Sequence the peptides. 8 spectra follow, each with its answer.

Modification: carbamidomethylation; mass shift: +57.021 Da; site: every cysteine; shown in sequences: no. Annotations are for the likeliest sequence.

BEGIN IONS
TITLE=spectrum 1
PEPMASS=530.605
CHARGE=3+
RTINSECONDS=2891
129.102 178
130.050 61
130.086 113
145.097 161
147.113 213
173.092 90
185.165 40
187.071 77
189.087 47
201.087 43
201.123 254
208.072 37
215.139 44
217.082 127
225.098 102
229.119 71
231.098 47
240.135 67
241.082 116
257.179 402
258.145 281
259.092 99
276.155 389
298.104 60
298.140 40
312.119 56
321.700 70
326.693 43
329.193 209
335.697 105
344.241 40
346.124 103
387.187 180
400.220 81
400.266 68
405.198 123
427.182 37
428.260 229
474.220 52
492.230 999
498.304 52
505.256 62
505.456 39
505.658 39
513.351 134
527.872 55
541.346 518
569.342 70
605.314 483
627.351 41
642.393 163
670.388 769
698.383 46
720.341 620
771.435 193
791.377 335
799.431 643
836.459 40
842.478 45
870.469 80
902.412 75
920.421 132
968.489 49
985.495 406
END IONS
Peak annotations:
y1-H2O: 129.102
y1-NH3: 130.086
a2: 145.097
y1: 147.113
b2: 173.092
internal AD: 187.071
internal SE-CO: 189.087
internal EA: 201.087
internal IS: 201.123
internal SE: 217.082
internal DI: 229.119
internal EE-CO: 231.098
internal EE-H2O: 241.082
y2-H2O: 258.145
internal EE: 259.092
y2: 276.155
b6-H2O(2+): 326.693
b3: 329.193
b6(2+): 335.697
internal SEE: 346.124
y3-H2O: 387.187
b7(2+): 400.220
a4: 400.266
y3: 405.198
b4: 428.260
y4-H2O: 474.220
y4: 492.230
internal RVLE: 498.304
a5: 513.351
b5: 541.346
y5: 605.314
a6: 642.393
b6: 670.388
y6: 720.341
a7: 771.435
y7: 791.377
b7: 799.431
a8: 842.478
b8: 870.469
y8-H2O: 902.412
y8: 920.421
b9: 985.495
Best match: TARVLEEADISEEK, probability 0.99
Intensity explained: 86% | Taxon: Trichoplusia ni

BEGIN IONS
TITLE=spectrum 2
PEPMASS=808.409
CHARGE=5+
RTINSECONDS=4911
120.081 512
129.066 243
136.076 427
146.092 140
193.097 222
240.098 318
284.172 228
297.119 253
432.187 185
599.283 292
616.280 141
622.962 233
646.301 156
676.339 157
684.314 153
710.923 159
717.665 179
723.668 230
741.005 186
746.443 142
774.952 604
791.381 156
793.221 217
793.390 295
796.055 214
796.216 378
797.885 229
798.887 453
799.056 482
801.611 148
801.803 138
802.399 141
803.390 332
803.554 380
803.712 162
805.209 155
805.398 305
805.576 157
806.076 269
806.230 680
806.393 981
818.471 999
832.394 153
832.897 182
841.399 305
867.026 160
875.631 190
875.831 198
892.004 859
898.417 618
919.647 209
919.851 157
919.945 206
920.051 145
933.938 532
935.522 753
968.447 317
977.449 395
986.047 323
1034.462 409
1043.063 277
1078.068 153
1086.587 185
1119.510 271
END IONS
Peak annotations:
imm F: 120.081
internal GA: 129.066
y2: 284.172
b16(3+): 599.283
b17(3+): 622.962
b12(2+): 676.339
y12(2+): 710.923
b20(3+): 723.668
y13(2+): 746.443
y14(2+): 774.952
b14(2+): 797.885
y15(2+): 818.471
b15-H2O(2+): 832.394
b15-H2O(2+) isotope: 832.897
b15(2+): 841.399
y16(2+): 892.004
b16(2+): 898.417
b17(2+): 933.938
y17(2+): 935.522
b18-H2O(2+): 968.447
b18(2+): 977.449
y18(2+): 986.047
y19(2+): 1043.063
y20-NH3(2+): 1078.068
y20(2+): 1086.587
b21-H2O(2+): 1119.510
Best match: ISEHRLEGRTGDENSNASNTSFSGAQINRVIQTLAHK, probability 0.90
Intensity explained: 48% | Taxon: Trichoplusia ni

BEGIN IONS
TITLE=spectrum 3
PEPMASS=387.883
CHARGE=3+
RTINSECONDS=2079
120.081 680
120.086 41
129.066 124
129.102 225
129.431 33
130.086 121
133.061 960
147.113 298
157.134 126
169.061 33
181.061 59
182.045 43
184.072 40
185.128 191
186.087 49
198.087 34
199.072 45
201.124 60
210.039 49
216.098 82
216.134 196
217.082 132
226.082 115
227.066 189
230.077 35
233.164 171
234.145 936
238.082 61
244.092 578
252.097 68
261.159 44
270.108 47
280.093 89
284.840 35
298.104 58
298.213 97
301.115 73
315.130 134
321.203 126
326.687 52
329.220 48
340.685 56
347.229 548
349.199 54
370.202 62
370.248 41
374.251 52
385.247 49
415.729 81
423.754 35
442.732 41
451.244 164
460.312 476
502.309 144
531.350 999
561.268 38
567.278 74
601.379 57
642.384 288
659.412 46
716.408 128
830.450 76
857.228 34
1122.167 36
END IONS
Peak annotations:
imm F: 120.081
y1-H2O: 129.102
y1-NH3: 130.086
y1: 147.113
a2: 233.164
b2: 261.159
internal AND: 301.115
y3: 374.251
y7(2+): 415.729
y8-NH3(2+): 442.732
y8(2+): 451.244
y4: 502.309
b5: 561.268
y5: 601.379
y6: 716.408
y7: 830.450
Best match: FLANDVQARK, probability 0.99
Intensity explained: 24% | Taxon: Trichoplusia ni

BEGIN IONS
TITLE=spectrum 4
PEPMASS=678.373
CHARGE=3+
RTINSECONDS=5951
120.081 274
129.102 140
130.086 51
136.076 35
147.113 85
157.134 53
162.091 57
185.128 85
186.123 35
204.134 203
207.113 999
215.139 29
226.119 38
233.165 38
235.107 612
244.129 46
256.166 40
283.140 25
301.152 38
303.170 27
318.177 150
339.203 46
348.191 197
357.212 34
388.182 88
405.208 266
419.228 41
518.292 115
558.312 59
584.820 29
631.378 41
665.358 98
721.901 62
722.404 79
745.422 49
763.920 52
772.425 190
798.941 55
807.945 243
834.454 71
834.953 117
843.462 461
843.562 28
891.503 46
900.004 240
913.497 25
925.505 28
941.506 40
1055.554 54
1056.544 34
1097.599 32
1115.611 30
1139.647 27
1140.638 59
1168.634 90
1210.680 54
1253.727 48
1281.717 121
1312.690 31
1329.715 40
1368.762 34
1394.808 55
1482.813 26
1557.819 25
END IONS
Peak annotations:
imm F: 120.081
y1-H2O: 129.102
y1-NH3: 130.086
y1: 147.113
internal IA-CO: 157.134
internal IA: 185.128
y2-H2O: 186.123
y2: 204.134
a2: 207.113
internal TI: 215.139
internal AAT-H2O: 226.119
b2: 235.107
internal AAT: 244.129
internal IAA: 256.166
y3-NH3: 301.152
y3: 318.177
b3: 348.191
internal IAAT: 357.212
y4-NH3: 388.182
y4: 405.208
b4: 419.228
y5: 518.292
y10(2+): 558.312
y6: 631.378
y12(2+): 665.358
y13(2+): 721.901
y13(2+) isotope: 722.404
y7: 745.422
y14(2+): 772.425
y15-H2O(2+): 798.941
y15(2+): 807.945
y16-H2O(2+): 834.454
y16-NH3(2+): 834.953
y16(2+): 843.462
y17(2+): 900.004
y9-H2O: 941.506
y10-H2O: 1097.599
y10: 1115.611
y12-NH3: 1312.690
y12: 1329.715
Best match: SFIAATIVDRDVNLLSNGK, probability 0.99
Intensity explained: 84%

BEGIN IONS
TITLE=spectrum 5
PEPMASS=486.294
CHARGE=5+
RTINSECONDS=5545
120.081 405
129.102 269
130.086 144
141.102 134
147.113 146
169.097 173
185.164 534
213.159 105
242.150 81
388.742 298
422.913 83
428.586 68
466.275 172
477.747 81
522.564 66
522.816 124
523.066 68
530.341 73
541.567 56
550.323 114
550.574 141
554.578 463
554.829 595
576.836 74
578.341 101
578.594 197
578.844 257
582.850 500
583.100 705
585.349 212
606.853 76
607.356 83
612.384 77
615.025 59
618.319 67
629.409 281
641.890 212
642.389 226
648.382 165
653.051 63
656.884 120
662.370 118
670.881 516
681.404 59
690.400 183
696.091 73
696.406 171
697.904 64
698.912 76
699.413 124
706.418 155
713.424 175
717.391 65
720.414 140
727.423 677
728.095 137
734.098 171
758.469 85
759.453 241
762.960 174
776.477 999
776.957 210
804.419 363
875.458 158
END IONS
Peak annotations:
imm F: 120.081
y1-H2O: 129.102
y1-NH3: 130.086
y1: 147.113
a2: 185.164
b2: 213.159
y6(2+): 388.742
y4: 530.341
y5-NH3: 612.384
y5: 629.409
y6-NH3: 759.453
y6: 776.477
b13(2+): 776.957
Best match: VLQLFRLRQINNGVFVRLNK, probability 0.90
Intensity explained: 29% | Taxon: Trichoplusia ni

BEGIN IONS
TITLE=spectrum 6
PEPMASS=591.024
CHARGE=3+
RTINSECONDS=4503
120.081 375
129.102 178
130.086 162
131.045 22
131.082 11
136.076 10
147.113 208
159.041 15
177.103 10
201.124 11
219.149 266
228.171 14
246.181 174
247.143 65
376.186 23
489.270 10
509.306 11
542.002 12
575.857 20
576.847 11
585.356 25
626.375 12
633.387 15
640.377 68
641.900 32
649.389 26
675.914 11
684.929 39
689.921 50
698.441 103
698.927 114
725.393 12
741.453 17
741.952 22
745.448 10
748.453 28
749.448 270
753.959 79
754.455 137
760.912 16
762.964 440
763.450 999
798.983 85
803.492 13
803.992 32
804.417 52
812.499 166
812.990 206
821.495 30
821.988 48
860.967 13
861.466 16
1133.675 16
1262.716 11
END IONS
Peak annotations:
imm F: 120.081
y1-H2O: 129.102
y1-NH3: 130.086
y1: 147.113
a2: 219.149
y2-H2O: 228.171
y2: 246.181
b2: 247.143
b3: 376.186
b4: 489.270
y14(3+): 542.002
y10-NH3(2+): 576.847
y10(2+): 585.356
y11-NH3(2+): 633.387
y11(2+): 641.900
b11(2+): 649.389
b12-H2O(2+): 689.921
y12(2+): 698.441
b12(2+): 698.927
y13-H2O(2+): 753.959
y7-H2O: 754.455
y13(2+): 762.964
b13(2+): 763.450
y14-H2O(2+): 803.492
y14-NH3(2+): 803.992
y14(2+): 812.499
Best match: FVELLLQRRAAVEVK, probability 0.99
Intensity explained: 77% | Taxon: Trichoplusia ni

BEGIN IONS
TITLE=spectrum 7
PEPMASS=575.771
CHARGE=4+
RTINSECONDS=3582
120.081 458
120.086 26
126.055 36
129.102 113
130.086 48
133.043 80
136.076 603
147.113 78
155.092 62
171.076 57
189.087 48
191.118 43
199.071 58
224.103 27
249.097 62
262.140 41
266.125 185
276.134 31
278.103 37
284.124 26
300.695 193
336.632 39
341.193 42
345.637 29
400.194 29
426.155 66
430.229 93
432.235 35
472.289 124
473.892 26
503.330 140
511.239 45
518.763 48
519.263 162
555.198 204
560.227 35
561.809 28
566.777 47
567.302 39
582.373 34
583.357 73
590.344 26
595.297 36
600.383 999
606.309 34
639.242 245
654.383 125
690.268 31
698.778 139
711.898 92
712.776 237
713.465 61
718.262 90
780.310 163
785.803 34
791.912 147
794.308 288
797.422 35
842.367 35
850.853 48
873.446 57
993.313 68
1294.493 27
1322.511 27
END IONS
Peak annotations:
imm F: 120.081
y1-H2O: 129.102
y1-NH3: 130.086
imm C(cam): 133.043
imm Y: 136.076
y1: 147.113
b2-NH3: 249.097
b2: 266.125
b4(2+): 278.103
y5(2+): 300.695
internal PSR: 341.193
internal DQR: 400.194
b3: 426.155
internal QRF: 432.235
y4: 503.330
b4: 555.198
internal CDQR: 560.227
y5-H2O: 582.373
y5-NH3: 583.357
internal QRFY: 595.297
y5: 600.383
b9(2+): 639.242
y10(2+): 654.383
a5: 690.268
y11(2+): 711.898
b10(2+): 712.776
y6: 713.465
b5: 718.262
b11-NH3(2+): 785.803
y12(2+): 791.912
b11(2+): 794.308
b12(2+): 850.853
y13(2+): 873.446
b7: 993.313
Best match: HQCEYCDQRFYLPSRLK, probability 0.99
Intensity explained: 76% | Taxon: Trichoplusia ni

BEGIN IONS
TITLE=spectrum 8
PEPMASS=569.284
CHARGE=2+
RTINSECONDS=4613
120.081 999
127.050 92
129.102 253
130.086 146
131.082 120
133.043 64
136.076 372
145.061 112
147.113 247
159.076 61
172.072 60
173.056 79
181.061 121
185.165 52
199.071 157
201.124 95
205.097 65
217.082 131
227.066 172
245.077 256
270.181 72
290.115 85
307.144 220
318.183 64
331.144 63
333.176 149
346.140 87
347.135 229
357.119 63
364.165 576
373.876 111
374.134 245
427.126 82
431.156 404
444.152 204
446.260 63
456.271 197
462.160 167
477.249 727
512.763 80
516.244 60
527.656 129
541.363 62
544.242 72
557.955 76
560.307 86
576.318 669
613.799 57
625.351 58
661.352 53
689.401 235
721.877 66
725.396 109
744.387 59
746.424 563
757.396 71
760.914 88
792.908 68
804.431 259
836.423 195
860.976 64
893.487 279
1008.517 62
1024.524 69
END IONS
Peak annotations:
imm F: 120.081
y1-H2O: 129.102
y1-NH3: 130.086
imm C(cam): 133.043
y1: 147.113
internal FG: 205.097
a2: 217.082
b2-H2O: 227.066
b2: 245.077
internal GLV: 270.181
y2-NH3: 290.115
y2: 307.144
internal FGL: 318.183
internal LGC: 331.144
y3-NH3: 347.135
y3: 364.165
b3-H2O: 374.134
b4-H2O: 431.156
y4: 477.249
b5-H2O: 544.242
y5: 576.318
y6: 689.401
y7: 746.424
y8: 893.487
y9: 1008.517
Best match: EDFGLVLGCK, probability 0.99
Intensity explained: 62% | Taxon: Trichoplusia ni

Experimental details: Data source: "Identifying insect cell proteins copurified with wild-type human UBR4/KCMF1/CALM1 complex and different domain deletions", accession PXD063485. Organism(s): Trichoplusia ni. Experimental condition: strain: High Five cells; material: purified recombinant human UBR4/KCMF1/CALM1 complex with copurified insect proteins; extract: HisTrap affinity and size-exclusion purification. Enzyme: trypsin. These are HCD spectra acquired on Orbitrap Exploris 480.